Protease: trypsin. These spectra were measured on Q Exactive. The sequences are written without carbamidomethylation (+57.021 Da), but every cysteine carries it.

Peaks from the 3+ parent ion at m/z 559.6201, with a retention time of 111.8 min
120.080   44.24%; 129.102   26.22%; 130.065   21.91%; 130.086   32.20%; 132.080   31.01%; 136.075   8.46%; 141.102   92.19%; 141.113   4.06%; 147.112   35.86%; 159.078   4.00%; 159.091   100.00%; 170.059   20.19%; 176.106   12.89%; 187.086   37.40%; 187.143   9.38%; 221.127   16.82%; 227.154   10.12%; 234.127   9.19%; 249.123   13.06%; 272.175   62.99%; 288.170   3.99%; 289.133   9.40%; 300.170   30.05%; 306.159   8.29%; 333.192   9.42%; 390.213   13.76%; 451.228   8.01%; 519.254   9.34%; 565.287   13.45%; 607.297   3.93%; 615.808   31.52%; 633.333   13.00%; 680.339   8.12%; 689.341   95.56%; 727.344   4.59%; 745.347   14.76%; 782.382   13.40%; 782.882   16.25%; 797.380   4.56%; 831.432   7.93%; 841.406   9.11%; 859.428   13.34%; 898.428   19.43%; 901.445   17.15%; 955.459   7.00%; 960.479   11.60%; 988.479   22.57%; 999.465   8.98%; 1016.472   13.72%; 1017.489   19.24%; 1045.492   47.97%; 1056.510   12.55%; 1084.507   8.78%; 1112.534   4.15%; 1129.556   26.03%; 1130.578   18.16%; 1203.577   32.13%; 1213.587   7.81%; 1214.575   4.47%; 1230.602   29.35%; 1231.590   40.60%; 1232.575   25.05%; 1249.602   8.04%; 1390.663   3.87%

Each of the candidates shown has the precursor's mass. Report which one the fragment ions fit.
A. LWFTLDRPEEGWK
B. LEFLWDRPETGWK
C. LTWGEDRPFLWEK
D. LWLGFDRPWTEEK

A (LWFTLDRPEEGWK). Series b and y, matched ions: 15 for A, 6 for B, 3 for C and 4 for D.

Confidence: 99%
Peak assignments:
y(1)	147.112
y(2)	333.192
y(3)	390.213
y(4)	519.254
y(6)	745.347
y(7)	901.445
y(7)^2	451.228
y(8)	1016.472
y(9)	1129.556
y(9)^2	565.287
y(10)	1230.602
y(10)^2	615.808
y(11)^2	689.341
y(12)^2	782.382
b(2)	300.170
y(1)-H2O	129.102
y(1)-NH3	130.086
y(6)-H2O	727.344
y(9)-NH3	1112.534
y(10)-NH3	1213.587
y(10)-NH3^2	607.297
y(11)-H2O^2	680.339
a(2)	272.175
internal-FT-CO	221.127
internal-FT	249.123
imm. F	120.080
imm. W	159.091
y(12)^2+i	782.882